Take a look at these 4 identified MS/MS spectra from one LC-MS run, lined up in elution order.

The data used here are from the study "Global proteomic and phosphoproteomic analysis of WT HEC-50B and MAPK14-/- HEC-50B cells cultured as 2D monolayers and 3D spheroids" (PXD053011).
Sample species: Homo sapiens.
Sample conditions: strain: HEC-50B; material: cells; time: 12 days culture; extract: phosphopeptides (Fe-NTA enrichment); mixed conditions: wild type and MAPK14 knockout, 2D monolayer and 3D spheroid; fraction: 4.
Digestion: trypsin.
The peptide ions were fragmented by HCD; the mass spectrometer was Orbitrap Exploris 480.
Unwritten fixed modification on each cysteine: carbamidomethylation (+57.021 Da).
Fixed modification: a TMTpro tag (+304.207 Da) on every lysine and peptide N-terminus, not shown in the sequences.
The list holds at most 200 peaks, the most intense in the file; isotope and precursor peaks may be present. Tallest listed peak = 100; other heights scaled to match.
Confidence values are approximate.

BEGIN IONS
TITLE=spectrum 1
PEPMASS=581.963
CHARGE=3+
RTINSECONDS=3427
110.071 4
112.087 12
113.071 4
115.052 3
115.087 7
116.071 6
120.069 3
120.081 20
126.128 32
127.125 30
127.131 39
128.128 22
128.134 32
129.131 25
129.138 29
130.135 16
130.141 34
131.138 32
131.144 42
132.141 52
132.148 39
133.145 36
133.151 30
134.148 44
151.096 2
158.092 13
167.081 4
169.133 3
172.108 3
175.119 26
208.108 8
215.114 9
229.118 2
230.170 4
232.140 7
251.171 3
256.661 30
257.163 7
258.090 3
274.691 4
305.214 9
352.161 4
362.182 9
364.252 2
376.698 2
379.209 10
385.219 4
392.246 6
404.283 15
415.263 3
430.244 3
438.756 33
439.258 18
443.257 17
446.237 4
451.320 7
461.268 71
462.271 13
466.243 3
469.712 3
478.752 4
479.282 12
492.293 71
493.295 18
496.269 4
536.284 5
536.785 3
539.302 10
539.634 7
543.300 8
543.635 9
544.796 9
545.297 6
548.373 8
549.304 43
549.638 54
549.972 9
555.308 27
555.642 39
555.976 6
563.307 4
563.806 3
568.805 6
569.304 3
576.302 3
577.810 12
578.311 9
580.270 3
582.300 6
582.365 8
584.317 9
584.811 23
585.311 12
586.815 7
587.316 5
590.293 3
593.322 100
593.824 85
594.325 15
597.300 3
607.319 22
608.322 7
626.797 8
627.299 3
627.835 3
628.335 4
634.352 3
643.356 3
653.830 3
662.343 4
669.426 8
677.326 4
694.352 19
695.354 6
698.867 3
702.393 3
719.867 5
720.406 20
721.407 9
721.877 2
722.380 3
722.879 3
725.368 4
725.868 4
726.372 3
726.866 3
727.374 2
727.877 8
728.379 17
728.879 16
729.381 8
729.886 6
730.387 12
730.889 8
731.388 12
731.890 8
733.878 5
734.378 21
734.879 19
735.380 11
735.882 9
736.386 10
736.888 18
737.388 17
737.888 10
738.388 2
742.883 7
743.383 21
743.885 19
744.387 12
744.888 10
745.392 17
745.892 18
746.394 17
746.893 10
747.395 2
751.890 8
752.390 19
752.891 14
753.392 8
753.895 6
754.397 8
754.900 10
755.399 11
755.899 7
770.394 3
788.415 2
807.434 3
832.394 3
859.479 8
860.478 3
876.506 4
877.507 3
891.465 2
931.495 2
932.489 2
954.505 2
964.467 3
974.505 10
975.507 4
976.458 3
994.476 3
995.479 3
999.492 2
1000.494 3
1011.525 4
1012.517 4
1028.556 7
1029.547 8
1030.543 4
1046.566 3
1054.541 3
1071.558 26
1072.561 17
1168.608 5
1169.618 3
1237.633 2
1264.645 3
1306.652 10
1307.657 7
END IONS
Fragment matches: 593.322: y10++, 593.824: y10++ isotope, 461.268: b2-H3PO4, 492.293: y4, 549.638: precursor-H3PO4+++ isotope, 132.141: tag reporter, 134.148: tag reporter, 549.304: precursor-H3PO4+++, 131.144: tag reporter, 132.148: tag reporter, 127.131: tag reporter, 133.145: tag reporter, 130.141: tag reporter, 438.756: y7++, 131.138: tag reporter, 128.134: tag reporter, 126.128: tag reporter, 127.125: tag reporter, 133.151: tag reporter, 129.138: tag reporter, 1071.558: y9-NH3, 175.119: y1, 129.131: tag reporter, 584.811: y10-NH3++, 607.319: y5, 128.128: tag reporter, 720.406: y6, 120.081: immonium F, 694.352: int PPDRID, 493.295: y4 isotope, 439.258: y7++ isotope, 1072.561: y9-NH3 isotope, 130.135: tag reporter, 594.325: y10++ 2nd isotope, 158.092: y1-NH3, 462.271: b2-H3PO4 isotope, 585.311: y10-NH3++ isotope, 112.087: immonium R-NH3, 577.810: b8-H3PO4++, 379.209: y3, 974.505: y8-NH3, 544.796: y9++, 549.972: precursor-H3PO4+++ 2nd isotope, 362.182: y3-NH3, 215.114: y2-NH3, 584.317: y10-H2O++, 305.214: whole tag, 578.311: b8-H3PO4++ isotope, 721.407: y6 isotope, 859.479: y7-NH3, 626.797: b8++, 232.140: y2, 608.322: y5 isotope, 695.354: int PPDRID isotope, 545.297: y9++ isotope, 392.246: b1, 1168.608: y10-NH3, 536.284: y9-NH3++, 975.507: y8-NH3 isotope, 876.506: y7, 385.219: int DRI, 496.269: y8++, 628.335: y11-H3PO4++ isotope, 590.293: y5-NH3, 536.785: y9-NH3++ isotope, 1169.618: y10-NH3 isotope, 860.478: y7-NH3 isotope, 627.299: b8++ isotope, 466.243: int PPDR, 627.835: y11-H3PO4++, 430.244: y7-NH3++, 634.352: b9-H3PO4++, 702.393: y6-H2O, 597.300: int PDRID, 770.394: b5-H3PO4, 877.507: y7 isotope, 364.252: a1, 229.118: int ID
Putative IDs:
* SS[+79.9663]PPDRIDIFGR 0.99

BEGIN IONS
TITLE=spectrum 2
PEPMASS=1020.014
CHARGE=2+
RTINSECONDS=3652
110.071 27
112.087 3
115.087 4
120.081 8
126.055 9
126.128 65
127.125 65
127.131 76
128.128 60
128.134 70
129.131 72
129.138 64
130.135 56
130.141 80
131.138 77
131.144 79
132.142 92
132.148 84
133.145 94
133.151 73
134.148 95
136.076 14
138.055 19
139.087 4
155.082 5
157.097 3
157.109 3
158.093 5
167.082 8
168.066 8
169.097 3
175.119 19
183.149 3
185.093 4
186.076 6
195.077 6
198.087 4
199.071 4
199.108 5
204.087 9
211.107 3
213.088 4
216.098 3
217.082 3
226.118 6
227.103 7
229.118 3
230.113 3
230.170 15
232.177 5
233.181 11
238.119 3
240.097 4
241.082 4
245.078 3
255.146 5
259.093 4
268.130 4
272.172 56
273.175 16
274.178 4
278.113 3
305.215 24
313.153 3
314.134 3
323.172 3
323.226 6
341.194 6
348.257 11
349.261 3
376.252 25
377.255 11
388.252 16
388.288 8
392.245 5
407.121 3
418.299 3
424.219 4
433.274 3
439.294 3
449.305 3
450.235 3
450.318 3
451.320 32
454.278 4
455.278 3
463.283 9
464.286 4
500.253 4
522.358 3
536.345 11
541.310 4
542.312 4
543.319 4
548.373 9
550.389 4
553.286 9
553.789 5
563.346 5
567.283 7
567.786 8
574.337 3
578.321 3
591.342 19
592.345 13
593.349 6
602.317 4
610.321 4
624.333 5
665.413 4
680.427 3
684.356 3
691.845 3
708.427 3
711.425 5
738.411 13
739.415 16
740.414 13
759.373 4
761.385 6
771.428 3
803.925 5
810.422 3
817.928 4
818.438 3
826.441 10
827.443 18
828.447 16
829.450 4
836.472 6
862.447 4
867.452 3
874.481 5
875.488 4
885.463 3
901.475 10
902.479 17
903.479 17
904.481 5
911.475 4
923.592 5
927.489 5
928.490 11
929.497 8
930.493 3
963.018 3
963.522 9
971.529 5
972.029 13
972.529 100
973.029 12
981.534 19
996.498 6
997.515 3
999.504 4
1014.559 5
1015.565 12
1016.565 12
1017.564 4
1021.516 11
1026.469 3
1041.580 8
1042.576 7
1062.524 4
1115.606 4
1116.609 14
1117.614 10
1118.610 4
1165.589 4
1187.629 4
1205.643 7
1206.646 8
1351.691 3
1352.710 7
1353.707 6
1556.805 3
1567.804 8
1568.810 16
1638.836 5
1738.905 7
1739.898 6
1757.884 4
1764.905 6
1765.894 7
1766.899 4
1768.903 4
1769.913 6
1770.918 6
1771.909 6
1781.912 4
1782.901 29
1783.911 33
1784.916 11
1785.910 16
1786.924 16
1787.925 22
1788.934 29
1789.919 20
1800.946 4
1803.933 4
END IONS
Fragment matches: 134.148: tag reporter, 133.145: tag reporter, 132.142: tag reporter, 132.148: tag reporter, 130.141: tag reporter, 131.144: tag reporter, 131.138: tag reporter, 127.131: tag reporter, 133.151: tag reporter, 129.131: tag reporter, 128.134: tag reporter, 126.128: tag reporter, 127.125: tag reporter, 129.138: tag reporter, 128.128: tag reporter, 272.172: y2, 130.135: tag reporter, 376.252: b1, 305.215: whole tag, 175.119: y1, 591.342: b3, 273.175: y2 isotope, 136.076: immonium Y, 592.345: b3 isotope, 738.411: b4, 348.257: a1, 377.255: b1 isotope, 826.441: y8-H3PO4, 901.475: b5, 463.283: b2, 120.081: immonium F, 341.194: y3-H3PO4, 593.349: b3 2nd isotope, 255.146: y2-NH3, 1014.559: b6, 158.093: y1-NH3, 563.346: a3, 927.489: y9-H3PO4, 464.286: b2 isotope, 274.178: y2 2nd isotope, 454.278: y4-H3PO4, 602.317: y11-H3PO4++, 541.310: y5-H3PO4, 1115.606: b7, 112.087: immonium R-NH3, 349.261: a1 isotope, 157.109: y1-H2O
Putative IDs:
* ASQFYITPSTSLS[+79.9663]PR 0.98

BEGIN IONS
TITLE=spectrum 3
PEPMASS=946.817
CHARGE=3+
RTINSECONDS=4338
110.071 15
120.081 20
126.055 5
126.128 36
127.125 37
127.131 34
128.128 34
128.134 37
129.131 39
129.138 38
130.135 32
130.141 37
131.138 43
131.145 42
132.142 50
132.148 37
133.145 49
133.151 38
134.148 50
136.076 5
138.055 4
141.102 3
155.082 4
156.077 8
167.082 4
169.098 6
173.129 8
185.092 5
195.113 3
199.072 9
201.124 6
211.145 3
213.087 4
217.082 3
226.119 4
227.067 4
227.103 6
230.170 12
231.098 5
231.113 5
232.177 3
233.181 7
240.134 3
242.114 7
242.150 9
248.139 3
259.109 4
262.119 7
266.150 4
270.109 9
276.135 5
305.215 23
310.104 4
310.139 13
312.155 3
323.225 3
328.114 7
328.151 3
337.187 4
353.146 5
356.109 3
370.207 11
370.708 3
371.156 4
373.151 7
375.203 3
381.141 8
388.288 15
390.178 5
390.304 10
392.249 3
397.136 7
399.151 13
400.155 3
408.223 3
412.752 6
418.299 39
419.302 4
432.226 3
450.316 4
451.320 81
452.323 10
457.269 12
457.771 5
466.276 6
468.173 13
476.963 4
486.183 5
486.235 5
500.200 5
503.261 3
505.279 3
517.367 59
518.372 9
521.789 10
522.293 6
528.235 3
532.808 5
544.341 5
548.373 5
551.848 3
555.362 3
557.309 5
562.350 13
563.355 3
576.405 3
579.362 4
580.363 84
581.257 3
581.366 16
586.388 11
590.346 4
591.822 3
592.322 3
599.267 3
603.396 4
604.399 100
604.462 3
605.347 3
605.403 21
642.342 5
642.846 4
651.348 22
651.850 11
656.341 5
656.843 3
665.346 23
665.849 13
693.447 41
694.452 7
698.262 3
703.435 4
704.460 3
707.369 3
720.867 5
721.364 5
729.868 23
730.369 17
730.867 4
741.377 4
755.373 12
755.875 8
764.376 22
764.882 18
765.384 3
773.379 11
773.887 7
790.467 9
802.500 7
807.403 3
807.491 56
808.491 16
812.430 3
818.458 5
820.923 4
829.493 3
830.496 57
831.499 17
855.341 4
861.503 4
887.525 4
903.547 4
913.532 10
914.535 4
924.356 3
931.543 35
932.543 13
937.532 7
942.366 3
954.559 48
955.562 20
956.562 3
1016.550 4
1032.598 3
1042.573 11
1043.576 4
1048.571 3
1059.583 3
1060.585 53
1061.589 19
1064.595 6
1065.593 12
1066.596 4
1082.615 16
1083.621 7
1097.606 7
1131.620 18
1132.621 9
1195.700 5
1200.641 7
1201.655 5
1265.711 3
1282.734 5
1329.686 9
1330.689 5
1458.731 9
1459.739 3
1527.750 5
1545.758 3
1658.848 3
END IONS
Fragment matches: 604.399: b3, 580.363: y2, 451.320: y1, 517.367: b2, 830.496: b5, 807.491: y4, 1060.585: b7, 132.142: tag reporter, 134.148: tag reporter, 133.145: tag reporter, 954.559: y5, 131.138: tag reporter, 131.145: tag reporter, 693.447: y3, 418.299: b1, 129.131: tag reporter, 129.138: tag reporter, 133.151: tag reporter, 127.125: tag reporter, 130.141: tag reporter, 128.134: tag reporter, 132.148: tag reporter, 126.128: tag reporter, 931.543: b6, 128.128: tag reporter, 127.131: tag reporter, 130.135: tag reporter, 305.215: whole tag, 605.403: b3 isotope, 955.562: y5 isotope, 120.081: immonium F, 1061.589: b7 isotope, 1131.620: b8, 831.499: b5 isotope, 808.491: y4 isotope, 581.366: y2 isotope, 1082.615: y6, 932.543: b6 isotope, 562.350: y2-H2O, 310.139: int PET-H2O, 1065.593: y6-NH3, 586.388: b3-H2O, 1042.573: b7-H2O, 913.532: b6-H2O, 390.304: a1, 452.323: y1 isotope, 790.467: y4-NH3, 1329.686: b10-H3PO4, 242.150: int LQ, 1132.621: b8 isotope, 518.372: b2 isotope, 1458.731: b11-H3PO4, 199.072: int ES-H2O, 173.129: int SL-CO, 262.119: int FN, 802.500: a5, 1083.621: y6 isotope, 1200.641: b9-H3PO4, 694.452: y3 isotope, 937.532: y5-NH3, 227.103: int PE, 201.124: int SL, 390.178: int QFN, 1195.700: y7, 532.808: y6-H2O++, 231.098: int ET, 1282.734: y8, 1330.689: b10-H3PO4 isotope, 276.135: int QF, 185.092: int SP, 1066.596: y6-NH3 isotope, 419.302: b1 isotope, 213.087: int ET-H2O, 914.535: b6-H2O isotope, 1043.576: b7-H2O isotope, 167.082: int SP-H2O, 903.547: a6, 1459.739: b11-H3PO4 isotope, 503.261: int LQFN, 375.203: int FNL, 1545.758: b12-H3PO4, 956.562: y5 2nd isotope, 563.355: y2-H2O isotope, 1658.848: b13-H3PO4, 248.139: int QF-CO, 1265.711: y8-NH3, 576.405: a3, 217.082: int ES, 328.151: int PET
Putative IDs:
* LVSPETEAS[+79.9663]EESLQFNLEK 0.99

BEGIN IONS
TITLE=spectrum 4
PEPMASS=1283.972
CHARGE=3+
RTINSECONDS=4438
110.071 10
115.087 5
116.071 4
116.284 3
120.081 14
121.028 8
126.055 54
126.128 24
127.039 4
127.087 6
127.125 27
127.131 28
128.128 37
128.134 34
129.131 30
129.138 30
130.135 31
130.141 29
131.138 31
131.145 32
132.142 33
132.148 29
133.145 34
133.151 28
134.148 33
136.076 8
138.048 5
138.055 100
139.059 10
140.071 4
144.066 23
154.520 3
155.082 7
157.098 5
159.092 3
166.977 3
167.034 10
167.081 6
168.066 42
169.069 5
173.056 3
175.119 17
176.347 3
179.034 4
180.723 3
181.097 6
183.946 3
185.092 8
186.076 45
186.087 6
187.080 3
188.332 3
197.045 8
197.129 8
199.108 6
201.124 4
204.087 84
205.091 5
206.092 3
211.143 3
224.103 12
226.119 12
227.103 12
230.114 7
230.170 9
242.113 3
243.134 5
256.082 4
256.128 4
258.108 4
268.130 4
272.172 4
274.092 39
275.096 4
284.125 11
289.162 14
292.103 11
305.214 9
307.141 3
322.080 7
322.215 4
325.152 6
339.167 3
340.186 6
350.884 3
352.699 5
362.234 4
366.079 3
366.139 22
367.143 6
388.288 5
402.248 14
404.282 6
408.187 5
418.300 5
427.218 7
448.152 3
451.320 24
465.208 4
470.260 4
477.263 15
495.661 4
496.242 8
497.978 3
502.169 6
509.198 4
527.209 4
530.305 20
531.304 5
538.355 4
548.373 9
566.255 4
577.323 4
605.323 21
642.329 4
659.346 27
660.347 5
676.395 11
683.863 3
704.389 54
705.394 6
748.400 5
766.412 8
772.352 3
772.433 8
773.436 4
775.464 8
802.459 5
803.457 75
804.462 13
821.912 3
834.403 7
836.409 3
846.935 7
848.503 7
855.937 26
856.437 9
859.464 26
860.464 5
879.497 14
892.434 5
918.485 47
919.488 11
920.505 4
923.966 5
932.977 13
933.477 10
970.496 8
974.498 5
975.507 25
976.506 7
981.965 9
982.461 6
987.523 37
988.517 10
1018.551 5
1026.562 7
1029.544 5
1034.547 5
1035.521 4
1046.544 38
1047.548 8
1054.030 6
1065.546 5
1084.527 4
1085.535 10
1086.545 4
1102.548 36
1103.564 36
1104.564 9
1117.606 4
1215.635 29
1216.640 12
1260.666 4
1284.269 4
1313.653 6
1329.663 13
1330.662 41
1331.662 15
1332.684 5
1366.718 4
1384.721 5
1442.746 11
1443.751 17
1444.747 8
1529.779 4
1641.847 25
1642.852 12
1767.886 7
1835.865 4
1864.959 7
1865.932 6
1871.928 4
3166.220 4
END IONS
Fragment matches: 1330.662: y11, 128.128: tag reporter, 987.523: y8, 1102.548: y9, 128.134: tag reporter, 133.145: tag reporter, 132.142: tag reporter, 134.148: tag reporter, 131.145: tag reporter, 131.138: tag reporter, 130.135: tag reporter, 129.131: tag reporter, 129.138: tag reporter, 132.148: tag reporter, 130.141: tag reporter, 1215.635: y10, 127.131: tag reporter, 133.151: tag reporter, 127.125: tag reporter, 659.346: y5, 855.937: y15-H2O++, 859.464: y7, 1641.847: y14, 126.128: tag reporter, 530.305: y4, 1443.751: y12, 175.119: y1, 1331.662: y11 isotope, 402.248: y3, 289.162: y2, 932.977: y17-H2O++, 224.103: int GPS-H2O, 1216.640: y10 isotope, 226.119: int AGP, 1642.852: y14 isotope, 284.125: int GPE, 933.477: y17-H2O++ isotope, 856.437: y15-H2O++ isotope, 305.214: whole tag, 772.433: y6, 970.496: y8-NH3, 1444.747: y12 isotope, 427.218: int PELS, 1767.886: y16-H2O, 1865.932: y17-NH3, 340.186: int PEL, 186.087: int GAG, 860.464: y7 isotope, 531.304: y4 isotope, 660.347: y5 isotope, 256.128: int TGP, 773.436: y6 isotope, 339.167: int GPSP, 242.113: int GPS
Putative IDs:
* PGDQVVNGAGPELSTGPSPGSPTLDIDQSIEQLNR 0.90